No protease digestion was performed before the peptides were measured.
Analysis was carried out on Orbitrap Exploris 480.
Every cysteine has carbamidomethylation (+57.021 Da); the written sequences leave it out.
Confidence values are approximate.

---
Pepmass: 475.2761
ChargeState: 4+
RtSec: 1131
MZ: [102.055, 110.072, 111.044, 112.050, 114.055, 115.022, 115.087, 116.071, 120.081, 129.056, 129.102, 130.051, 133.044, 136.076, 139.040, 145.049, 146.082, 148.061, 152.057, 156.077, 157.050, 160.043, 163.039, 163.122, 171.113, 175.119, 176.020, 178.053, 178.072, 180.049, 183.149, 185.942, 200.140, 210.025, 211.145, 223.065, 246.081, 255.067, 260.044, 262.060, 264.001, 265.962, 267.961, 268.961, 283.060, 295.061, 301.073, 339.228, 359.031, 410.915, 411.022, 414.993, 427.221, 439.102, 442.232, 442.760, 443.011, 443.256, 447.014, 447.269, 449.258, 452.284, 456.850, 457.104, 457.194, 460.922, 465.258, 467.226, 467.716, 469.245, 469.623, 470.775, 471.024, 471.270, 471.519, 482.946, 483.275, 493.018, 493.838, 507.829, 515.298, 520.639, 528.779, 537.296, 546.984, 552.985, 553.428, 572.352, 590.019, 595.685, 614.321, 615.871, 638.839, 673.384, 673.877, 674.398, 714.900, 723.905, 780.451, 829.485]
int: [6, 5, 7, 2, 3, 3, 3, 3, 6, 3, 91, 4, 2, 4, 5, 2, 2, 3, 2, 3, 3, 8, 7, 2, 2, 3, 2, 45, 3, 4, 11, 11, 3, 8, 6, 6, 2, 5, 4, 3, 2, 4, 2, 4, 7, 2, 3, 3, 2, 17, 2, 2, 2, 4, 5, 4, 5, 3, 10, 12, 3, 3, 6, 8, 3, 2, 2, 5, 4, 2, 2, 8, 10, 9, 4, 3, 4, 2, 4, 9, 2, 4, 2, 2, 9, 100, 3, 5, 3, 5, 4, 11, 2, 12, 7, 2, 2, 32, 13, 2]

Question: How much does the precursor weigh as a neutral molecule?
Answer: Neutral mass: 1897.075 Da; formula: (m/z − 1.00728) × 4.

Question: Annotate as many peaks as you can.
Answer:
ion	m/z
y1	175.119
y8(2+)	507.829
y9(2+)	572.352
y10(2+)	615.871
y10(3+)	410.915
y11(2+)	673.384
y11(3+)	449.258
y12(2+)	723.905
y12(3+)	482.946
y13(2+)	780.451
y13(3+)	520.639
y14(3+)	552.985
y14(4+)	414.993
y15(3+)	595.685
y15(4+)	447.014
b1	114.055
b4	452.284
y12-H2O(2+)	714.900
p-H2O(4+)	470.775
p-NH3(4+)	471.024
int. PLTD	427.221
imm E	102.055
p-NH3(4+) 13C	471.270
p-NH3(4+) 13C2	471.519

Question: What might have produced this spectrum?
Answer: [Acetyl]-AKPLTDSEKRKQISVR - secure, 98%